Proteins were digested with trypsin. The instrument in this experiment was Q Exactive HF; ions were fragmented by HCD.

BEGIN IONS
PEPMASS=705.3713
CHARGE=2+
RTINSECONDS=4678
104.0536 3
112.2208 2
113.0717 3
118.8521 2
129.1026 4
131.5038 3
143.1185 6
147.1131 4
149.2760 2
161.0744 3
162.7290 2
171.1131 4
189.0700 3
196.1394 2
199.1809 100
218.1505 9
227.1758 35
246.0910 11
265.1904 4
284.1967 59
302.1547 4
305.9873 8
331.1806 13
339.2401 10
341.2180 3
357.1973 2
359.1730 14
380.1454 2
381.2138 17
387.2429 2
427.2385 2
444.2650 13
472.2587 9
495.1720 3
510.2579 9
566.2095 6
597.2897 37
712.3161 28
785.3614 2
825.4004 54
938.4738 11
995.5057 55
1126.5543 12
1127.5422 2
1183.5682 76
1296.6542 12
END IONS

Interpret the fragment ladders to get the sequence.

The 2+ precursor ion, m/z 705.3713, has neutral mass 1408.728 Da.

y ladder, starting at 19.018 for water plus a proton, read from the C-terminus:
y1 147.1131: +128.0953 = K
y2 218.1505: +71.0374 = A
y3 381.2138: +163.0633 = Y
y4 510.2579: +129.0441 = E
y5 597.2897: +87.0318 = S
y6 712.3161: +115.0264 = D
y7 825.4004: +113.0843 = L/I
y9 995.5057: +170.1053 = maybe A + V, or G + L/I; order not shown
y10 1126.5543: +131.0486 = M
y11 1183.5682: +57.0139 = G
y12 1296.6542: +113.0860 = L/I
MH+ minus the last y ion: 113.08 = L/I

b ions read from the N-terminal end; the starting point is a proton (1.007):
b2 227.1758: +226.1685 = tentatively L/I + L/I
b3 284.1967: +57.0209 = G
b5 472.2587: +188.0620 = maybe G + M, or S + T; order not shown

b 472.2587 plus y 995.5057 differs from the neutral mass plus two protons by 57.02 = G
b 472.2587 plus y 825.4004 differs from the neutral mass plus two protons by 113.08 = L/I

We match the spectrum to ILGMGIIDSEYAK, calculated mass 1408.727 Da. These steps cannot tell L from I.

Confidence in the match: 99%
Fragment matches: 147.11 [y1] | 218.15 [y2] | 381.21 [y3] | 510.26 [y4] | 597.29 [y5] | 712.32 [y6] | 825.40 [y7] | 995.51 [y9] | 1126.55 [y10] | 1183.57 [y11] | 1296.65 [y12] | 227.18 [b2] | 284.20 [b3] | 472.26 [b5] | 129.10 [y1-H2O] | 199.18 [a2] | 444.27 [a5] | 143.12 [internal LG-CO] | 161.07 [internal GM-CO] | 171.11 [internal LG] | 189.07 [internal GM] | 246.09 [internal GMG] | 302.15 [internal LGM] | 359.17 [internal LGMG] | 380.15 [internal SEY] | 495.17 [internal DSEY] | 104.05 [Imm-M]